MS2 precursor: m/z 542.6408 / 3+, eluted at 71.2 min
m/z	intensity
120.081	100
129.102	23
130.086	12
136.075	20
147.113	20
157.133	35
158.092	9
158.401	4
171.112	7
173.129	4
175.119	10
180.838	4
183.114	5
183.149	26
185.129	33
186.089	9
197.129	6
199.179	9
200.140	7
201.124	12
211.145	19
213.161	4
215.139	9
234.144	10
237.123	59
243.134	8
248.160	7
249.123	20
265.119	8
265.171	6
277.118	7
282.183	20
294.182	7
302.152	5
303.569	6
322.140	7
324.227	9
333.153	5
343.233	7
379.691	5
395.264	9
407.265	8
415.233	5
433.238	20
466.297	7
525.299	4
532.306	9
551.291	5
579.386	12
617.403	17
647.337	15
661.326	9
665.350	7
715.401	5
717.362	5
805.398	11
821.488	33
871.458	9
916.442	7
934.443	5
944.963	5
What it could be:
#1 ALLPLALEGTDVGQTK (prob. 99%)
Modified residues: none; Formula: C72H124N18O24; Mass error: -1.9 ppm; Intensity explained: 32%; Backbone bonds with an ion: 10 of 15; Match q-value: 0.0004; Protein match: Protein unc-45 homolog A (UNC45A, A0AAA9T3T4); Location: 838-853; Protein's organism: Bos taurus
Fragment matches: [(147.113, "y1"), (248.160, "y2"), (433.238, "y4"), (532.306, "y5"), (647.337, "y6"), (805.398, "y8"), (934.443, "y9"), (185.129, "b2"), (395.264, "b4"), (579.386, "b6"), (129.102, "y1-H2O"), (130.086, "y1-NH3"), (415.233, "y4-H2O"), (916.442, "y9-H2O"), (157.133, "a2"), (282.183, "int PLA"), (324.227, "int LLP")]

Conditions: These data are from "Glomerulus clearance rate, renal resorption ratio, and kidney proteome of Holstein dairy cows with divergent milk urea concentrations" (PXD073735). This one is from Bos taurus. The sample: strain: German Holstein; material: kidney cortex and medulla; medium: total mixed ration, 15% crude protein. Protease: trypsin. Data were collected on Q Exactive HF.